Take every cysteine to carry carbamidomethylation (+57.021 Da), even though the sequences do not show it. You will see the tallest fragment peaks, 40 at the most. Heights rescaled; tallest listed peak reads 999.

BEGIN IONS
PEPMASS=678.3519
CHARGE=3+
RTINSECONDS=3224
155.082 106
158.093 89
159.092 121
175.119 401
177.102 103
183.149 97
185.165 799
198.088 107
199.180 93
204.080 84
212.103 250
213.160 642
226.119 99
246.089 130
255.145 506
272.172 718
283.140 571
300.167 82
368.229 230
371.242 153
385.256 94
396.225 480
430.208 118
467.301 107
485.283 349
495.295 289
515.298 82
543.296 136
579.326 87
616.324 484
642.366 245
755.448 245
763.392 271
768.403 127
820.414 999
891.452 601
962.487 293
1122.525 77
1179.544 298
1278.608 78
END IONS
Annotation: 175.119 y1 +R, 272.172 y2 +P, 371.242 y3 +V, 485.283 y4 +N, 616.324 y5 +M, 763.392 y6 +F, 820.414 y7 +G, 891.452 y8 +A, 1278.608 y12, 213.160 b2 +LV, 642.366 b7, 755.448 b8 +L, 158.093 y1-NH3, 255.145 y2-NH3, 185.165 a2, 155.082 PG internal, 212.103 PGG internal, 246.089 MN internal, 283.140 PGGA internal, 396.225 PGGAL internal
Rank 1: LVFPGGALLGCGAGFMNVPR [0.99]
Modified residues: only the fixed ones | Molecular formula: C92H145N25O23S2 | Calculated mass: 2032.0387 Da | Mass error: -2.4 ppm | Explained intensity: 75% | Precursor neutral mass: 2032.034 Da

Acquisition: Experimental condition: organism: bioreactor microbial community (Methylocystis, Pseudoxanthomonas, Meiothermus); treatment: methane with selenate as electron acceptor. Digestion protease: trypsin. Instrument: Q Exactive Plus, HCD.